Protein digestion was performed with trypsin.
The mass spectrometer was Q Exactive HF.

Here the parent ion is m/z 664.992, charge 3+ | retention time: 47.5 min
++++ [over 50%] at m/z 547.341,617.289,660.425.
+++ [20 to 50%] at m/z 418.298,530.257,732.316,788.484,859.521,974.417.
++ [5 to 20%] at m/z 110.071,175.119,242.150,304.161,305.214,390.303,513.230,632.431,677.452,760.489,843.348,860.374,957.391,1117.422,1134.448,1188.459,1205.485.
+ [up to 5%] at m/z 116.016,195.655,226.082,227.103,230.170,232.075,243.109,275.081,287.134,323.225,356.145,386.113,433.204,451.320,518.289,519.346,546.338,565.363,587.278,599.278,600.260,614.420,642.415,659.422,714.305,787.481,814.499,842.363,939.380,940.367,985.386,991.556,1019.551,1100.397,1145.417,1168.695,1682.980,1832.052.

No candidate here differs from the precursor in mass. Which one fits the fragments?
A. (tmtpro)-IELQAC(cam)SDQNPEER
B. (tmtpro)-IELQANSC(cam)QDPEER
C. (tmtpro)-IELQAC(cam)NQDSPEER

It is C, (tmtpro)-IELQAC(cam)NQDSPEER. Match counts for b and y ions: 13 for A, 11 for B and 16 for C.

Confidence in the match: firm
Fragment ions: 175.12 -> y1 | 227.10 -> int(PE) | 232.08 -> int(AC(cam)) | 242.15 -> int(LQ) | 243.11 -> int(NQ) | 275.08 -> int(C(cam)N) | 287.13 -> y2-17 | 304.16 -> y2 | 305.21 -> intact tag | 356.15 -> int(PEE) | 390.30 -> a1 | 418.30 -> b1 | 433.20 -> y3 | 513.23 -> y4-17 | 519.35 -> a2 | 530.26 -> y4 | 547.34 -> b2 | 599.28 -> y5-18 | 600.26 -> y5-17 | 617.29 -> y5 | 632.43 -> a3 | 642.42 -> b3-18 | 660.43 -> b3 | 714.31 -> y6-18 | 732.32 -> y6 | 760.49 -> a4 | 788.48 -> b4 | 842.36 -> y7-18 | 843.35 -> y7-17 | 859.52 -> b5 | 860.37 -> y7 | 957.39 -> y8-17 | 974.42 -> y8 | 991.56 -> a6 | 1019.55 -> b6 | 1117.42 -> y9-17 | 1134.45 -> y9 | 1188.46 -> y10-17 | 1205.49 -> y10